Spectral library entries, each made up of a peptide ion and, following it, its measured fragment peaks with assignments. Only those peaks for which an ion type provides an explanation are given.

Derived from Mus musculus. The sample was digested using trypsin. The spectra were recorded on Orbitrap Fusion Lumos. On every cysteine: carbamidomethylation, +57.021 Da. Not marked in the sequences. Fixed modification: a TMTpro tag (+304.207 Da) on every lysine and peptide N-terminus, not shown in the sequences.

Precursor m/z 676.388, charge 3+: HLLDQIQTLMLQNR
(101.0714 | 22) <Q immonium>, (110.0718 | 28) <H immonium>, (175.1197 | 22) <y1>, (215.1400 | 6) <int TL>, (221.6404 | 21) <b1²⁺>, (229.1201 | 6) <int LD>,
(242.1502 | 6) <int QI>, (244.0927 | 6) <int DQ>, (278.1836 | 23) <b2²⁺>, (305.2152 | 17) <intact tag>, (334.7278 | 15) <b3²⁺>, (392.2398 | 67) <b4²⁺>,
(400.1961 | 7) <y3-NH3>, (414.2818 | 17) <a1>, (417.2223 | 10) <y3>, (442.2747 | 100) <b1>, (456.2701 | 35) <b5²⁺>, (527.3643 | 7) <a2>,
(530.3062 | 17) <y4>, (555.3600 | 45) <b2>, (661.3489 | 30) <y5>, (668.4462 | 13) <b3>, (774.4315 | 28) <y6>, (783.4725 | 36) <b4>,
(875.4793 | 45) <y7>, (911.5365 | 15) <b5>, (985.5339 | 8) <y8-H2O>, (986.5118 | 16) <y8-NH3>, (1003.5414 | 45) <y8>, (1116.6219 | 9) <y9>
Confidence: almost certain, 99%

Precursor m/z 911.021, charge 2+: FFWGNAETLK
(120.0818 | 24) <F immonium>, (159.0947 | 6) <W immonium>, (305.2160 | 66) <intact tag>, (424.2899 | 25) <a1>, (451.3223 | 100) <y1>, (452.2831 | 54) <b1>,
(564.4088 | 10) <y2>, (571.3601 | 16) <a2>, (599.3544 | 33) <b2>, (665.4542 | 18) <y3>, (757.4396 | 11) <a3>, (785.4372 | 11) <b3>,
(794.4935 | 10) <y4>, (842.4494 | 8) <b4>, (956.4950 | 10) <b5>, (1027.5267 | 6) <b6>, (1036.5984 | 10) <y7>
Confidence: almost certain, 99%

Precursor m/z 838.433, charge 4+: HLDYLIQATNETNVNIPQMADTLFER
(110.0719 | 79) <H immonium>, (120.0813 | 28) <F immonium>, (136.0768 | 22) <Y immonium>, (175.1193 | 24) <y1>, (214.1199 | 11) <int NV>, (226.1195 | 25) <y3²⁺>,
(305.2151 | 24) <intact tag>, (417.2339 | 15) <b4²⁺>, (473.7703 | 15) <b5²⁺>, (530.3137 | 27) <b6²⁺>, (594.3467 | 24) <b7²⁺>, (665.3666 | 25) <y5>,
(680.3932 | 21) <b9²⁺>, (737.4108 | 22) <b10²⁺>, (780.4012 | 21) <y6>, (801.9330 | 21) <b11²⁺>, (843.4598 | 22) <b12-H2O²⁺>, (851.4296 | 19) <y7>,
(909.4788 | 23) <b13²⁺>, (959.0220 | 16) <b14²⁺>, (982.4755 | 43) <y8>, (1207.5819 | 100) <y10>
Confidence: almost certain, 99%

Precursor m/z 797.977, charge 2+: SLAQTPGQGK
(199.1084 | 2) <int TP>, (283.1413 | 4) <int PGQ>, (305.2152 | 14) <intact tag>, (364.2548 | 7) <a1>, (392.2484 | 37) <b1>, (451.3244 | 11) <y1>,
(477.3380 | 9) <a2>, (487.3222 | 4) <b2-H2O>, (505.3327 | 28) <b2>, (508.3432 | 26) <y2>, (548.3774 | 7) <a3>, (576.3704 | 38) <b3>,
(619.3763 | 6) <y3-NH3>, (676.4347 | 12) <a4>, (693.4243 | 10) <y4>, (704.4287 | 53) <b4>, (773.4489 | 5) <y5-NH3>, (777.4819 | 10) <a5>,
(787.4658 | 8) <b5-H2O>, (788.9656 | 3) <p-H2O²⁺>, (789.4706 | 5) <p-NH3²⁺>, (790.4774 | 100) <y5>, (805.4771 | 39) <b5>, (873.5162 | 3) <y6-H2O>,
(891.5249 | 20) <y6>, (959.5593 | 2) <b7>, (1002.5644 | 4) <y7-NH3>, (1059.6188 | 2) <a8>, (1087.6211 | 6) <b8>, (1090.6229 | 6) <y8>,
(1203.7147 | 3) <y9>
Confidence: almost certain, 99%